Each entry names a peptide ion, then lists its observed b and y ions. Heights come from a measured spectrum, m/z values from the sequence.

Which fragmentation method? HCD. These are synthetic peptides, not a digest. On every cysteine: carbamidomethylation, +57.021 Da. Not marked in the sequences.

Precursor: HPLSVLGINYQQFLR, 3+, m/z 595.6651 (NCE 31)
[704.409] 100 (b(7))
[968.495] 86 (y(7))
[563.330] 71 (y(4))
[691.389] 68 (y(5))
[854.452] 43 (y(6))
[817.493] 40 (b(8))
[534.303] 34 (b(5))
[175.119] 33 (y(1))
[931.536] 33 (b(9))
[235.119] 23 (b(2))
[647.388] 19 (b(6))
[435.271] 18 (y(3))
[352.708] 18 (b(7)^2+)
[288.203] 15 (y(2))

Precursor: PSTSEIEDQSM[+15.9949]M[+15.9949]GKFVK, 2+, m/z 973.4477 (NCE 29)
[502.214] 100 (b(5))
[1331.597] 64 (y(11))
[859.368] 53 (b(8))
[393.250] 52 (y(3))
[850.861] 48 (b(15)^2+)
[1202.554] 45 (y(10))
[1444.681] 45 (y(12))
[615.298] 45 (b(6))
[881.405] 32 (y(15)^2+)
[744.341] 32 (b(7))
[1087.527] 30 (y(9))
[959.469] 29 (y(8))
[578.366] 24 (y(5))
[924.921] 23 (y(16)^2+)
[246.181] 22 (y(2))
[147.113] 18 (y(1))
[286.140] 16 (b(3))
[787.365] 15 (y(13)^2+)
[830.881] 14 (y(14)^2+)
[725.401] 13 (y(6))

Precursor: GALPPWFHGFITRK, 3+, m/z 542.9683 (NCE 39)
[147.113] 100 (y(1))
[644.851] 91 (y(10)^2+)
[721.436] 82 (y(6))
[242.150] 65 (b(3))
[858.494] 64 (y(7))
[693.378] 62 (y(11)^2+)
[596.325] 43 (y(9)^2+)
[429.751] 43 (y(7)^2+)
[1005.563] 42 (y(8))
[129.066] 29 (b(2))
[1191.642] 20 (y(9))
[517.346] 19 (y(4))
[404.262] 17 (y(3))
[1288.695] 15 (y(10))
[503.285] 13 (y(8)^2+)
[339.203] 12 (b(4))

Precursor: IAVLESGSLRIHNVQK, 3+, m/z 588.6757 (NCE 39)
[185.128] 100 (b(2))
[147.113] 42 (y(1))
[740.915] 26 (y(13)^2+)
[284.197] 23 (b(3))
[275.171] 21 (y(2))
[684.373] 21 (y(12)^2+)
[1238.696] 20 (y(11))
[619.852] 20 (y(11)^2+)
[488.283] 18 (y(4))
[670.377] 17 (b(7))
[1367.739] 13 (y(12))
[374.240] 10 (y(3))
[1151.664] 8 (y(10))
[790.449] 8 (y(14)^2+)
[625.342] 7 (y(5))
[825.968] 6 (y(15)^2+)
[576.336] 4 (y(10)^2+)
[738.426] 3 (y(6))
[894.527] 3 (y(7))

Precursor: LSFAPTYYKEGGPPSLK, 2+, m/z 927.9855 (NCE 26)
[718.875] 100 (y(13)^2+)
[1436.742] 98 (y(13))
[754.393] 35 (y(14)^2+)
[827.927] 27 (y(15)^2+)
[871.443] 25 (y(16)^2+)
[1075.578] 23 (y(10))
[348.192] 22 (b(3))
[912.515] 16 (y(9))
[419.229] 15 (b(4))
[784.420] 11 (y(8))
[541.334] 10 (y(5))
[1238.642] 10 (y(11))
[655.377] 10 (y(7))
[1339.689] 9 (y(12))
[1314.636] 9 (b(12))
[1507.779] 7 (y(14))
[619.824] 7 (y(11)^2+)
[260.197] 6 (y(2))
[201.123] 6 (b(2))
[147.113] 5 (y(1))
[1200.594] 5 (b(10))
[617.329] 4 (b(6))
[780.393] 4 (b(7))
[670.348] 3 (y(12)^2+)
[1411.689] 3 (b(13))
[1654.848] 3 (y(15))

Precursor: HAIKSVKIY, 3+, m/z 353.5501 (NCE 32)
[209.103] 100 (b(2))
[182.081] 34 (y(1))
[322.187] 30 (b(3))
[423.260] 14 (y(3))
[382.742] 7 (b(7)^2+)
[450.282] 5 (b(4))
[269.161] 4 (b(5)^2+)
[295.165] 4 (y(2))
[636.383] 4 (b(6))
[537.314] 3 (b(5))
[522.329] 2 (y(4))
[439.285] 2 (b(8)^2+)
[225.645] 2 (b(4)^2+)

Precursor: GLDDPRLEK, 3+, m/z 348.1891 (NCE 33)
[321.700] 100 (y(5)^2+)
[147.113] 37 (y(1))
[642.393] 35 (y(5))
[171.113] 18 (b(2))
[545.341] 11 (y(4))
[286.140] 6 (b(3))
[389.239] 5 (y(3))
[276.155] 3 (y(2))
[436.727] 3 (y(7)^2+)
[379.214] 2 (y(6)^2+)

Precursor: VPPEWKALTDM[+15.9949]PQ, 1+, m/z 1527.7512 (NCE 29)
[1284.629] 100 (b(11))
[921.519] 98 (b(8))
[1137.594] 91 (b(10))
[808.435] 62 (b(7))
[1022.567] 49 (b(9))
[737.398] 46 (b(6))
[1428.683] 33 (y(12))
[609.303] 31 (b(5))
[1331.630] 23 (y(11))
[919.455] 20 (y(8))
[1105.535] 17 (y(9))
[244.129] 10 (y(2))
[791.360] 8 (y(7))
[197.128] 6 (b(2))
[423.224] 6 (b(4))
[1381.682] 5 (b(12))
[294.181] 3 (b(3))

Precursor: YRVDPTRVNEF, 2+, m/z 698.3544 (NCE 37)
[534.267] 100 (b(4))
[862.442] 97 (y(7))
[320.172] 15 (b(2))
[1076.537] 9 (y(9))
[977.469] 7 (y(8))
[444.738] 6 (b(7)^2+)
[551.294] 6 (b(9)^2+)
[615.815] 4 (b(10)^2+)
[732.367] 4 (b(6))
[166.086] 4 (y(1))
[419.240] 3 (b(3))
[616.823] 3 (y(10)^2+)
[664.341] 2 (y(5))
[631.320] 2 (b(5))
[765.389] 2 (y(6))
[366.687] 1 (b(6)^2+)
[431.725] 1 (y(7)^2+)
[295.129] 1 (y(2))
[409.172] 1 (y(3))
[494.272] 1 (b(8)^2+)
[316.164] 1 (b(5)^2+)